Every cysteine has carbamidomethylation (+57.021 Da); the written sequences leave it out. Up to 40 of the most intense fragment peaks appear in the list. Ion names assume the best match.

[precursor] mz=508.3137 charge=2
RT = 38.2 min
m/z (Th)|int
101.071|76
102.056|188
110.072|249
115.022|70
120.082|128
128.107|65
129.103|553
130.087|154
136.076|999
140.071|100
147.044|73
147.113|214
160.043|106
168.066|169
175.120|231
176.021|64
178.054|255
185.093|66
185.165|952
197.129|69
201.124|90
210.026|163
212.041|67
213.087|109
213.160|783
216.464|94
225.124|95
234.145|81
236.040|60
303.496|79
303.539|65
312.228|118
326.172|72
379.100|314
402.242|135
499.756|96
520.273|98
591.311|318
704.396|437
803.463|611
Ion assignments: [(147.11, "y1 +K"), (234.15, "y2 +S"), (520.27, "y5 +NTA"), (591.31, "y6 +A"), (704.40, "y7 +I"), (803.46, "y8 +V"), (213.16, "b2 +VL"), (312.23, "b3 +V"), (129.10, "y1-H2O"), (130.09, "y1-NH3"), (185.17, "a2")]
Best hit: VLVIANTASK
Posterior probability: 99%
Modified residues: none
Elemental formula: C45H82N12O14
Monoisotopic mass: 1014.6073 Da
Error: +5.4 ppm
Share of listed intensity explained: 50%
Bonds covered: 6 of 9
Neutral mass: 1014.613 Da
Order not fixed by the main ion series: V1-L2, N6-A8

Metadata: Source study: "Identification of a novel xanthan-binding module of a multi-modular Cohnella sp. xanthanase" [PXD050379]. Material from Cohnella sp. was analysed. Conditions of this sample: strain: 56 VKM B-36720; genome: JAZDQE000000000; material: culture supernatant (secretome); extract: in-gel tryptic digest. Proteins were digested with trypsin. The measurements used Q Exactive HF as the mass spectrometer and HCD for fragmentation.